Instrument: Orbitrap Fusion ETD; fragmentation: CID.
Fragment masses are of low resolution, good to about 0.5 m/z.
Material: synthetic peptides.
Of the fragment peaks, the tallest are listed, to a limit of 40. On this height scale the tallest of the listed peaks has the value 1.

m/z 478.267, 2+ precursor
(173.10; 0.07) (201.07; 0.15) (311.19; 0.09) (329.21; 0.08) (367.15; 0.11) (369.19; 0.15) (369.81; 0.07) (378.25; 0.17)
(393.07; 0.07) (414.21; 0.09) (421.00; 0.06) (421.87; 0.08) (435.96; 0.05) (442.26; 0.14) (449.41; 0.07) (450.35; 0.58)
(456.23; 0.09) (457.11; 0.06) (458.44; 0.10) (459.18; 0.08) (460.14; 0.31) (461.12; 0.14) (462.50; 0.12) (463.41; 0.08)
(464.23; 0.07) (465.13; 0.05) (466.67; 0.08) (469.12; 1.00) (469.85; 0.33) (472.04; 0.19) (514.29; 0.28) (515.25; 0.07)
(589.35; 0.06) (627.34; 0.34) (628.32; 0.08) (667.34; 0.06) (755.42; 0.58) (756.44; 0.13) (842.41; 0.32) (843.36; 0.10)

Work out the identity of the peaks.
173.10  a2
201.07  b2
311.19  b3-H2O
329.21  b3
367.15  y3
378.25  y6(2+)
414.21  a4
421.87  y7(2+)
442.26  b4
469.12  precursor-H2O(2+)
514.29  y4
515.25  y4 isotope
589.35  b5
627.34  y5
628.32  y5 isotope
755.42  y6
756.44  y6 isotope
842.41  y7
843.36  y7 isotope

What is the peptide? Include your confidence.
ISQIFYGK 99%

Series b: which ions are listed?
b2, b3, b4 and b5.

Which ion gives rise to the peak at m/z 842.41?
m/z 842.41 is labelled y7, which refers to the last 7 residues (SQIFYGK), charge 1+.